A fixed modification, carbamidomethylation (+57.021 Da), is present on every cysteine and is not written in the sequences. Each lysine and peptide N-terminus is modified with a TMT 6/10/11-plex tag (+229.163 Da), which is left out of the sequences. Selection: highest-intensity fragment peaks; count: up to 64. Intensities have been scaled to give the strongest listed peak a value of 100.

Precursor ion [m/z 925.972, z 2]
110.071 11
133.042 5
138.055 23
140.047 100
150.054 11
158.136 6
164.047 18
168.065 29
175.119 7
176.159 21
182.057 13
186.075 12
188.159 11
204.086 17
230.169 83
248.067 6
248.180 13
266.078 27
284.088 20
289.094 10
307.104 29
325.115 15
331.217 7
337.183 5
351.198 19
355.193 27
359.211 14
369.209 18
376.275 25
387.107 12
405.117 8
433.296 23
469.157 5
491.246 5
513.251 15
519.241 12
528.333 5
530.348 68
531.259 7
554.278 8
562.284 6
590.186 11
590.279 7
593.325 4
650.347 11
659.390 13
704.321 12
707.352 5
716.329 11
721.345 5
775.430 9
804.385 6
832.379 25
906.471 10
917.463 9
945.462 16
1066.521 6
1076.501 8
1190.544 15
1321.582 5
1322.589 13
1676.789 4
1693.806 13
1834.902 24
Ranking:
1. ECANQLMNMPGK | 99%
Modified residues: only the fixed ones; Elemental formula: C71[13C]8H133N19[15N]2O23S3; Theoretical neutral mass: 1849.9254 Da; Matched intensity: 36%; Backbone bonds with an ion: 11 of 11; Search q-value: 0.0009; Source protein: Nuclear cap-binding protein subunit 1 (NEMVEDRAFT_v1g193215, A7ST09); Position in protein: 332-343; Neutral mass: 1849.929 Da
Assignments: {"y1 +K": 376.275, "y2 +G": 433.296, "y3 +P": 530.348, "y5 +NM": 775.430, "y6 +M": 906.471, "b1 +E": 359.211, "b2 +C": 519.241, "b3 +A": 590.279, "b4 +N": 704.321, "b5 +Q": 832.379, "b6 +L": 945.462, "b7 +M": 1076.501, "b8 +N": 1190.544, "b9 +M": 1321.582, "a1": 331.217, "a2": 491.246, "a3": 562.284, "a5": 804.385, "a6": 917.463, "immonium C(cam)": 133.042, "intact tag": 230.169}

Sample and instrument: This one is from Nematostella vectensis. The study defines the extracellular matrix proteome (matrisome) of the sea anemone Nematostella vectensis and how it changes across life stages. Decellularized mesoglea from planula larvae (3 dpf), primary polyps (10 dpf) and adults was analysed in biological triplicates by TMT9plex quantitative proteomics with high pH fractionation. Sample conditions: material: decellularized mesoglea (extracellular matrix). Digest: trypsin. Run on Q Exactive.